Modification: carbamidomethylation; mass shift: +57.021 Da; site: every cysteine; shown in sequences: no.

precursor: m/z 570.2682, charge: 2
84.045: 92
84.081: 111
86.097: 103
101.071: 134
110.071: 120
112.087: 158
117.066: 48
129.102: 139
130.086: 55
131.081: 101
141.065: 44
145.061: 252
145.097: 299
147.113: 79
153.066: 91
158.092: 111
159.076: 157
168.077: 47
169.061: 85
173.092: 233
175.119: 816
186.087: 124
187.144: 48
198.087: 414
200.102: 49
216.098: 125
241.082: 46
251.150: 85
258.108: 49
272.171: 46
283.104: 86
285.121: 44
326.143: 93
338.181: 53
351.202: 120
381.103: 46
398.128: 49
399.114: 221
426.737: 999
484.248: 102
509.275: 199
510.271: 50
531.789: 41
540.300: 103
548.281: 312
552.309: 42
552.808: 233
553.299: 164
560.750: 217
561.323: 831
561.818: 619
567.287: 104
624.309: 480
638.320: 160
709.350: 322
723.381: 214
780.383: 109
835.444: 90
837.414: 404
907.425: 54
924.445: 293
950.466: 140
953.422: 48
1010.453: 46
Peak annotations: y1 (147.113), y3 (351.202), y5 (509.275), y6 (638.320), y7 (709.350), y8 (780.383), y9 (837.414), y10 (924.445), b2 (145.061), b3 (216.098), y1-H2O (129.102), y1-NH3 (130.086), y10-NH3 (907.425), b3-H2O (198.087), b4-H2O (285.121), a2 (117.066), int GAA (200.102), int AEG (258.108), imm(E-H2O) (84.045), imm(K-NH3) (84.081)
Best hit: GSASGAAEGTGFK (confidence 99%)
Explained intensity: 27%; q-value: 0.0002; Protein match: Integral membrane protein (FRAAL5159, Q0RFE6); Species: Frankia alni; Neutral mass: 1138.522 Da

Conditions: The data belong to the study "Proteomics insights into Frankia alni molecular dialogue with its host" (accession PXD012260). Organism of origin: Frankia alni ACN14a. Sample details: strain: ACN14a. Digestion was done with trypsin. Recorded on Q Exactive.